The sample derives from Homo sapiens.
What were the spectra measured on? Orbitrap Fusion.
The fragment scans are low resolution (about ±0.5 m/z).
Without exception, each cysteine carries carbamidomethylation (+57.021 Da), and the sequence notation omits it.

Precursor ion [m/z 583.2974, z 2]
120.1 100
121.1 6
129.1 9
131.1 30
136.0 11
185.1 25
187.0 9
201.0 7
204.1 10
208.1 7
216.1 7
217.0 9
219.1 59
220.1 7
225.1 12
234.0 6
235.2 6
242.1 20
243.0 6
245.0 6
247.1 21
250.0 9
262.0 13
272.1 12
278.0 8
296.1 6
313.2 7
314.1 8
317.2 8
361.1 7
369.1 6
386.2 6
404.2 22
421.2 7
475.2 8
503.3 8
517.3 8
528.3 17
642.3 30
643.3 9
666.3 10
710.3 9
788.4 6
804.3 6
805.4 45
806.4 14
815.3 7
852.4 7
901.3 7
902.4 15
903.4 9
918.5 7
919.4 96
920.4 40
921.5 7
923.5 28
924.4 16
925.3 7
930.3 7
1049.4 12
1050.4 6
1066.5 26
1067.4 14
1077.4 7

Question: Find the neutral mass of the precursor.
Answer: The value is 1164.580 Da, the product of (m/z − 1.00728) and 2.

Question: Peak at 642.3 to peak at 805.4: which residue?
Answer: A difference of 163.1 is observed; it matches tyrosine (Y), residue mass 163.1.

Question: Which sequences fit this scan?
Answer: VFNYNTLER(+10.01) 0.99

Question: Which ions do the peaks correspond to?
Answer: 185.1 (y1); 314.1 (y2); 528.3 (y4); 642.3 (y5); 805.4 (y6); 919.4 (y7); 1066.5 (y8); 247.1 (b2); 361.1 (b3); 852.4 (b7); 296.1 (y2-H2O); 788.4 (y6-NH3); 901.3 (y7-H2O); 902.4 (y7-NH3); 1049.4 (y8-NH3); 219.1 (a2); 120.1 (imm(F)); 136.0 (imm(Y)); 643.3 (y5 13C); 806.4 (y6 13C); 903.4 (y7-NH3 13C); 920.4 (y7 13C); 1050.4 (y8-NH3 13C); 1067.4 (y8 13C)

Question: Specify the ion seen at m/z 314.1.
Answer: The ion y2 accounts for m/z 314.1: the last 2 residues (ER), charge 1+.

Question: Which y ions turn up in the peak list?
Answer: y1, y2, y4, y5, y6, y7 and y8.

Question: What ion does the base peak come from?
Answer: Peak at m/z 120.1, assigned imm(F): the immonium ion of phenylalanine.

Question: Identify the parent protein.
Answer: Coatomer subunit beta' (COPB2, P35606), residues 83 to 91.